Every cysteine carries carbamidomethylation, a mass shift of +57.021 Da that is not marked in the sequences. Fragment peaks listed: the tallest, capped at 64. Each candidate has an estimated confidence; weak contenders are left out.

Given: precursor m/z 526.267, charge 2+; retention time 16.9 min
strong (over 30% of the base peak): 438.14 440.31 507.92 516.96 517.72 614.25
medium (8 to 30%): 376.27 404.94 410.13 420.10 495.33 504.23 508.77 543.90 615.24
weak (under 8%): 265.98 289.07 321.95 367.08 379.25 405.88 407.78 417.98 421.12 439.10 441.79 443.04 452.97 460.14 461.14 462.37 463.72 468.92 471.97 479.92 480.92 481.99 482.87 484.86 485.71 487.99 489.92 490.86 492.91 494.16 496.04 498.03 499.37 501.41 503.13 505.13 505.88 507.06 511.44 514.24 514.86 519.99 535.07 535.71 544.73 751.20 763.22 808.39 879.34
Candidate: TAAGHPVEGGR
ID confidence: confident
Not ruled out: -
Modifications: none
Elemental formula: C43H70N16O15
Monoisotopic mass: 1050.5207 Da
Matched intensity: 43%
Bond coverage: 6 of 10
Precursor neutral mass: 1050.519 Da
Order not fixed by the main ion series: T1-A2, V7-E8, G9-R11
Fragment annotation:
ion	m/z
y3	289.07
y6	614.25
y7++	376.27
y8	808.39
y8++	404.94
y9	879.34
y9++	440.31
b5	438.14
b6	535.07
b8	763.22
b5-H2O	420.10
a5	410.13
b5 isotope	439.10
y6 isotope	615.24

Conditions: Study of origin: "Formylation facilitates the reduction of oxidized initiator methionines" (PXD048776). The sample was taken from Escherichia coli. Sample conditions: method: C18 nanoLC, Orbitrap Fusion Lumos, positive mode, DDA CID. The peptides result from digestion with trypsin. Ions fragmented via CID. MS2 resolution: low (0.5 m/z tolerance).